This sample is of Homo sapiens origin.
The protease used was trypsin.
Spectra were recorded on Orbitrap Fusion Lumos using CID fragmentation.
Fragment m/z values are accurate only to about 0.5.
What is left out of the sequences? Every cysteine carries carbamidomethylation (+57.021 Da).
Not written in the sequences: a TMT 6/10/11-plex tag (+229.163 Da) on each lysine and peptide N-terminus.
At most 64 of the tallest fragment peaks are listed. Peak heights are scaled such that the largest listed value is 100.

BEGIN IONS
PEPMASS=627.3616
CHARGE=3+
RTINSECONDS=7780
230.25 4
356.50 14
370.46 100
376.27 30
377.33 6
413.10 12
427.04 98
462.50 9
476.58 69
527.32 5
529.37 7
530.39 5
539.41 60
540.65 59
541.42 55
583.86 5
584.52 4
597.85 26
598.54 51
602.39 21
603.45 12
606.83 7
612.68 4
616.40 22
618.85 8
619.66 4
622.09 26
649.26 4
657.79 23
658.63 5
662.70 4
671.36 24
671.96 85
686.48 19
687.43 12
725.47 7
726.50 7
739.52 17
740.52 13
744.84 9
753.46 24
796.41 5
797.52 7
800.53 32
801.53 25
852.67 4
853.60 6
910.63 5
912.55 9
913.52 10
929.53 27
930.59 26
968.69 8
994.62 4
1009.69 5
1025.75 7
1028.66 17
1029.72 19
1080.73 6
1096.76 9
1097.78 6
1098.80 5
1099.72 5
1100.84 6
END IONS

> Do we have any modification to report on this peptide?
No reportable modification.

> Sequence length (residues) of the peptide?
The peptide is 12 residues long.

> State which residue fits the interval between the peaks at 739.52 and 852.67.
The two peaks differ by 113.15; this matches leucine or isoleucine (L/I), residue mass 113.08.

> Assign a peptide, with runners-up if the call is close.
SLTAHIVENFYK
Certainty: near certain

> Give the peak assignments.
370.46 b5 2+
376.27 y1
377.33 y1 isotope
427.04 b6 2+
476.58 b7 2+
539.41 y2
584.52 b4-H2O
597.85 b9 2+
602.39 b4
671.36 b10 2+
686.48 y3
739.52 b5
800.53 y4
852.67 b6
912.55 y5-NH3
929.53 y5
1028.66 y6
1080.73 b8

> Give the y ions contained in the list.
y1, y2, y3, y4, y5 and y6.

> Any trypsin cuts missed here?
Count: 0.